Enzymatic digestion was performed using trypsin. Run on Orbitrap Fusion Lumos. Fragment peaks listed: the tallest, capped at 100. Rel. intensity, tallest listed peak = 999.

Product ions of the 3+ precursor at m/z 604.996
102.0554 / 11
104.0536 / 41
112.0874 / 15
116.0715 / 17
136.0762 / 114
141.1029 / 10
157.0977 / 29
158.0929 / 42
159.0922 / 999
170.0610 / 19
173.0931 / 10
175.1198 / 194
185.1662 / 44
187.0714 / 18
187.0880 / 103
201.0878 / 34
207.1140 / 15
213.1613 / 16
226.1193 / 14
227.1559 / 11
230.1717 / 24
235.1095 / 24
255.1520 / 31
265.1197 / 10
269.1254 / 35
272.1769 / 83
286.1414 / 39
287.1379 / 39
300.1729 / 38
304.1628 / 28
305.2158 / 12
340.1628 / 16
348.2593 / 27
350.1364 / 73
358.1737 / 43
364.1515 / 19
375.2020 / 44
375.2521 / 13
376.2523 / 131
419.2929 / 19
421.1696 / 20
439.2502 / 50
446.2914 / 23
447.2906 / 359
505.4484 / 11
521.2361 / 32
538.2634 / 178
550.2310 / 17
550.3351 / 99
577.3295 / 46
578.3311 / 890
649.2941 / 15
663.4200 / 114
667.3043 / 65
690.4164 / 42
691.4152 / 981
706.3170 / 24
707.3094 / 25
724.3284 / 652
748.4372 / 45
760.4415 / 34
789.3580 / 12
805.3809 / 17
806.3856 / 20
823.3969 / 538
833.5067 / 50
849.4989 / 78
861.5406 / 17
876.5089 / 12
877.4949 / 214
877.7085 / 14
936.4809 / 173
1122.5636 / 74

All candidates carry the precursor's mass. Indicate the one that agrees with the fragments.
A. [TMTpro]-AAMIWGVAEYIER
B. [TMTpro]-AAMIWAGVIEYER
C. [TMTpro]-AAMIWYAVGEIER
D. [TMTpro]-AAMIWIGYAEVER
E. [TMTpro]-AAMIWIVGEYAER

Option: E; peptide: [TMTpro]-AAMIWIVGEYAER. Per candidate, the matched b and y ions number 9 for A, 9 for B, 9 for C, 10 for D and 14 for E.

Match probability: 0.99
Peak labels:
mz,ion
159.0922,imm W
691.4152,b4
578.3311,b3
724.3284,y6
823.3969,y7
447.2906,b2
877.4949,b5
175.1198,y1
538.2634,y4
936.4809,y8
376.2523,b1
663.4200,a4
136.0762,imm Y
550.3351,a3
272.1769,int IW-CO
849.4989,a5
1122.5636,y9
350.1364,int GEY
667.3043,y5
375.2020,y3
185.1662,int IV-CO
358.1737,y3-NH3
158.0929,y1-NH3
104.0536,imm M
286.1414,int VGE
287.1379,y2-NH3
300.1729,int IW
201.0878,int AE
521.2361,y4-NH3
157.0977,int VG
304.1628,y2
348.2593,a1
235.1095,int YA
706.3170,y6-H2O
421.1696,int GEYA
419.2929,a2
364.1515,int EYA
187.0714,int GE
805.3809,y7-H2O
213.1613,int IV
207.1140,int YA-CO
649.2941,y5-H2O
112.0874,imm R-NH3
305.2158,whole tag
102.0554,imm E
173.0931,int AE-CO